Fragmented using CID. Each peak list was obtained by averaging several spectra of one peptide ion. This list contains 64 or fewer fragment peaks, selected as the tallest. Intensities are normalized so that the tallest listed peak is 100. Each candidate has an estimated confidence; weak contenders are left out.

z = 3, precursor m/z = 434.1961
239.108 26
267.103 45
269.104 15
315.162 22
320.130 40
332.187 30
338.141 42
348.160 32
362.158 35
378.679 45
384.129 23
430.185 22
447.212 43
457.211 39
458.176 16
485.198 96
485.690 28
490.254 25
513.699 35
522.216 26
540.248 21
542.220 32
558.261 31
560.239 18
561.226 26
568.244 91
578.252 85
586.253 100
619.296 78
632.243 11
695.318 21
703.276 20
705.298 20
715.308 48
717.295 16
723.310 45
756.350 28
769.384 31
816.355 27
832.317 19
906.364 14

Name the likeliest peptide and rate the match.
  HEAFTHMDGQK, very strong

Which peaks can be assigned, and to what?
- 239.108: a2
- 267.103: b2
- 269.104: internal HM
- 315.162: y3-NH3
- 320.130: b3-H2O
- 332.187: y3
- 338.141: b3
- 362.158: b6²⁺
- 384.129: internal HMD
- 430.185: y4-NH3
- 447.212: y4
- 457.211: internal AFTH
- 513.699: b9²⁺
- 558.261: a5
- 560.239: y5-H2O
- 561.226: y5-NH3
- 568.244: b5-H2O
- 578.252: y5
- 586.253: b5
- 695.318: a6
- 705.298: b6-H2O
- 715.308: y6
- 723.310: b6
- 816.355: y7

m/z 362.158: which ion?
Ion: b6²⁺. m/z: 362.158. Corresponds to the first 6 residues (HEAFTH), charge 2+.

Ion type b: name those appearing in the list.
b2, b3, b5, b6 and b9.